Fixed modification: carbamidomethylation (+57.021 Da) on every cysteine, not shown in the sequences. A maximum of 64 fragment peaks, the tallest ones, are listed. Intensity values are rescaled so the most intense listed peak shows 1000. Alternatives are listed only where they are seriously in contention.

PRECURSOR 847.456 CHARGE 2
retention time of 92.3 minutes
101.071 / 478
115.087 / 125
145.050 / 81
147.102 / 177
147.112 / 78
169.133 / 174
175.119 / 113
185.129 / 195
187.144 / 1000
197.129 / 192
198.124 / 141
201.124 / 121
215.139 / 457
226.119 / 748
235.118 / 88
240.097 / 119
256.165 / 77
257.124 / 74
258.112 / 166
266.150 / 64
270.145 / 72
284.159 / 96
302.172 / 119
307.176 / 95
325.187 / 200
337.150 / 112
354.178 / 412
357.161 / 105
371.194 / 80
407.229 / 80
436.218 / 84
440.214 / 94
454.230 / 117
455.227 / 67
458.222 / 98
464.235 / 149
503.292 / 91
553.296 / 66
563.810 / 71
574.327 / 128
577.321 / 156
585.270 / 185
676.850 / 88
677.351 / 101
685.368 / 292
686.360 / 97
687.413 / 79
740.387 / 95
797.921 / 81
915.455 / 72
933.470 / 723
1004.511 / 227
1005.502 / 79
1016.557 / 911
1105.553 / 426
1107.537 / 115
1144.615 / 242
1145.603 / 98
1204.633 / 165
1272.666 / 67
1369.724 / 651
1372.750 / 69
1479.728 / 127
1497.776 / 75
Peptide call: VPQPQQPTMLAGTGIR
Est. probability: 99%
Could also be: none found
Monoisotopic mass: 1692.8981 Da; Backbone bonds with an ion: 10 of 15; Protein match: TRAF3-interacting protein 1 (CHLRE_11g467739v5, A8JBY2); Order not fixed by the main ion series: P7-M9, G12-I15
Fragment ions: [(101.071, "imm. Q"), (169.133, "a2"), (175.119, "y1"), (197.129, "b2"), (307.176, "b3-H2O"), (325.187, "b3"), (354.178, "int. QPQ"), (455.227, "int. QQPT"), (503.292, "y5"), (563.810, "y11-H2O^2"), (574.327, "y6"), (676.850, "y13-NH3^2"), (677.351, "y13-NH3^2+i"), (685.368, "y13^2"), (687.413, "y7"), (740.387, "y14-H2O^2"), (797.921, "y15^2"), (1016.557, "y10"), (1144.615, "y11"), (1272.666, "y12"), (1369.724, "y13"), (1497.776, "y14")]

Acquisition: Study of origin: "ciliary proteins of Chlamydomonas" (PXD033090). The sample was obtained from Chlamydomonas reinhardtii. Sample details: strain: 21gr (CC-1690, mt+); genotype: wild type; material: cilia. Protein digestion was performed with trypsin. Tandem mass spectra were obtained on Q Exactive HF by means of HCD fragmentation.